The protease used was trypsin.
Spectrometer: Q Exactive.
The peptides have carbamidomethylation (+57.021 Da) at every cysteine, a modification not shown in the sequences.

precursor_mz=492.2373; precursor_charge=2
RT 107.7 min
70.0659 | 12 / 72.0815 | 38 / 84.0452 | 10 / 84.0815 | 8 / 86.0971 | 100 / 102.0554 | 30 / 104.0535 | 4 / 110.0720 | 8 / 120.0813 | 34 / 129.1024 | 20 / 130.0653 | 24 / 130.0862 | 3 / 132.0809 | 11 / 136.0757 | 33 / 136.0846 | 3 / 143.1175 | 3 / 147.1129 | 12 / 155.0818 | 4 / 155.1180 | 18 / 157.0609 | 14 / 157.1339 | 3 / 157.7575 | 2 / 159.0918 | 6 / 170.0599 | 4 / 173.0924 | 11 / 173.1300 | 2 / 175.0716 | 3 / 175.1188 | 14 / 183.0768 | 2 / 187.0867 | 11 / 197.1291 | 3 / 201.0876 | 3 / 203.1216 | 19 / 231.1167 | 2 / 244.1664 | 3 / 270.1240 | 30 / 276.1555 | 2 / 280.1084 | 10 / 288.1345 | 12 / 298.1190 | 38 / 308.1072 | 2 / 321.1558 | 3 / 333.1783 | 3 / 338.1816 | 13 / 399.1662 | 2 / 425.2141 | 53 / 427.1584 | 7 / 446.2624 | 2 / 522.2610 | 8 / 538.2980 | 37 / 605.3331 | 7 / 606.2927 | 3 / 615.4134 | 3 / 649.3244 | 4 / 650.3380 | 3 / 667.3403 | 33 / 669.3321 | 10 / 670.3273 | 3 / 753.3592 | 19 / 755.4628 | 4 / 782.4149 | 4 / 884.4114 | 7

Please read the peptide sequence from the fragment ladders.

The neutral mass calculated from the precursor m/z 492.2373 and charge 2+ is 982.460 Da.

We read the y series from the C-terminus, starting from water plus a proton (19.018):
y1 147.1129: +128.0951 = K
y2 276.1555: +129.0426 = E
y3 333.1783: +57.0228 = G
y4 446.2624: +113.0841 = L/I
y5 606.2927: +160.0303 = C(+57.02)
y6 753.3592: +147.0665 = F
y7 884.4114: +131.0522 = M
From the final y ion to the whole peptide (MH+): 99.06 = V

The matching sequence is VMFCIGEK, which has a calculated mass of 982.462 Da. The steps do not tell L from I, so the letters chosen there are not shown by the ladders.

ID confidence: high, 99%
Explained peaks: 72.0815 is Imm-V, 84.0452 is Imm-E-H2O, 84.0815 is Imm-K-NH3, 86.0971 is Imm-L/I, 102.0554 is Imm-E, 104.0535 is Imm-M, 120.0813 is Imm-F, 129.1024 is y1-H2O, 130.0862 is y1-NH3, 147.1129 is y1, 203.1216 is a2, 231.1167 is b2, 276.1555 is y2, 333.1783 is y3, 446.2624 is y4, 606.2927 is y5, 753.3592 is y6, 884.4114 is y7